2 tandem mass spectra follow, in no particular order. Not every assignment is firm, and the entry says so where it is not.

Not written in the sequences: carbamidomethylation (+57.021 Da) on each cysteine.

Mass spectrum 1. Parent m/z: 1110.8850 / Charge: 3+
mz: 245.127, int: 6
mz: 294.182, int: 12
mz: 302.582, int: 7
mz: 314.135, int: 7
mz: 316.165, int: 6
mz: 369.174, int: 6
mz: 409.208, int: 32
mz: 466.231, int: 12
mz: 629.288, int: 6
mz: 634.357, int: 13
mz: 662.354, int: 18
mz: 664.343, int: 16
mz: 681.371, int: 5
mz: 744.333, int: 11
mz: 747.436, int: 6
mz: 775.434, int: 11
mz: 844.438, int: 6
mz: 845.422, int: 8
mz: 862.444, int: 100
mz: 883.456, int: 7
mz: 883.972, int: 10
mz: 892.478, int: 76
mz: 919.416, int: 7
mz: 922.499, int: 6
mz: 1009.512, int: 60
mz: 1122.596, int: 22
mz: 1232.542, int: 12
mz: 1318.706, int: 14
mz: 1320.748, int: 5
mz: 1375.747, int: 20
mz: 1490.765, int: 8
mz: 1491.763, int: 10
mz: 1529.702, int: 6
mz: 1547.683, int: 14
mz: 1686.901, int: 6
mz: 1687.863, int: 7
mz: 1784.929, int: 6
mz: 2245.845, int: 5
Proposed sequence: GVGLDFSENPTDPFAPPVDGPVLFPTPAFSSR
Confidence in the match: 90%
Next best: none in contention
Error: +2.6 ppm | Backbone bonds with an ion: 11 of 31 | Observed mass: 3329.633 Da
Peak assignments: y(2)-NH3 at 245.127 | int. PPV at 294.182 | int. PTD at 314.135 | int. PFA at 316.165 | int. PVDG at 369.174 | int. PPVD at 409.208 | int. PPVDG at 466.231 | y(6) at 664.343 | y(8)-H2O at 844.438 | y(8)-NH3 at 845.422 | y(8) at 862.444 | y(17) 2+ at 892.478 | b(9) at 919.416 | y(9) at 1009.512 | y(10) at 1122.596 | b(12) at 1232.542 | y(12) at 1318.706 | y(13) at 1375.747 | y(14) at 1490.765 | y(14) isotope at 1491.763 | b(15)-H2O at 1529.702 | y(16) at 1686.901

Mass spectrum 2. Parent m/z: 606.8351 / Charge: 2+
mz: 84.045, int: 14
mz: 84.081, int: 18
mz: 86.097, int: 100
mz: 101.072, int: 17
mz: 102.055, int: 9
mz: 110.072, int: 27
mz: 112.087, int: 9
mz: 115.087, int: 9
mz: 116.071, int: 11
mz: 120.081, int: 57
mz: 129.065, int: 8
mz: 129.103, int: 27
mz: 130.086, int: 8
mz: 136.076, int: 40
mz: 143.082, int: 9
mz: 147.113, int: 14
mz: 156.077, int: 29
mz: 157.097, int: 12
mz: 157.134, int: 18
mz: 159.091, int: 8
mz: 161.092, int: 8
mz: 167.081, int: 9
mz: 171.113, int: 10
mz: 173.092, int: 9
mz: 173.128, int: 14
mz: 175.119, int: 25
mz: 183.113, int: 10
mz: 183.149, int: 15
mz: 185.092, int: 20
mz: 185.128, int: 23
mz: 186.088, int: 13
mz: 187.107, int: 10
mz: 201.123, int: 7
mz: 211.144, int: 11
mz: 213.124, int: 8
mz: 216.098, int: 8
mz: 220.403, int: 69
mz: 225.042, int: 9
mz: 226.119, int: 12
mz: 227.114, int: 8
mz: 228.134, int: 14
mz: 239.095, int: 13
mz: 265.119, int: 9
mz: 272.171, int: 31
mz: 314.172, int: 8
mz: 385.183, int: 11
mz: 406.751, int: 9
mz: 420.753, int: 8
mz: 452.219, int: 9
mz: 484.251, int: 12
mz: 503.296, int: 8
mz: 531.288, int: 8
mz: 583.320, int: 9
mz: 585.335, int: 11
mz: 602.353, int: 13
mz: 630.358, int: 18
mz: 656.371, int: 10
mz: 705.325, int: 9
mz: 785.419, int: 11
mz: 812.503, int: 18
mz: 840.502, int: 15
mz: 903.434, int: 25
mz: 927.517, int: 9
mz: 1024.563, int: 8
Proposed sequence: STPSPIVLS[Formyl]AGR
Confidence in the match: 45%
Next best: STPS[Formyl]PIVLSAGR, 5%; [Formyl]-STPSPIVLSAGR, 5%
Same sequence; the site is what is uncertain.
Observed mass: 1211.656 Da
Peak assignments, taking the likeliest candidate: L/I immonium at 86.097 | R-NH3 immonium at 112.087 | a(2) at 161.092 | y(1) at 175.119 | y(8) 2+ at 420.753 | b(5)-H2O at 452.219 | y(5) at 531.288 | b(6) at 583.320 | y(6) at 630.358 | y(8) at 840.502 | y(9) at 927.517 | y(10) at 1024.563

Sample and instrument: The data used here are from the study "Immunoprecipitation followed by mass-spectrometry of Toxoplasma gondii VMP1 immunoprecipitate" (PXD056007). Taxonomy: Toxoplasma gondii RH. Tachyzoites lysed in NP-40 buffer; anti-HA immunoprecipitation with protein A/G magnetic beads; short SDS-PAGE, in-gel trypsin digestion; LC-MS/MS on Q Exactive HF with HCD fragmentation. Sample details: strain: RH TIR1; material: tachyzoites grown in human foreskin fibroblasts; genotype: VMP1 auxin-inducible degron, HA-tagged; treatment: no auxin (IAA); time: 48 h post-infection; extract: anti-HA immunoprecipitate. Protein digestion was performed with trypsin. The spectra come from Q Exactive HF, and fragmentation was by HCD.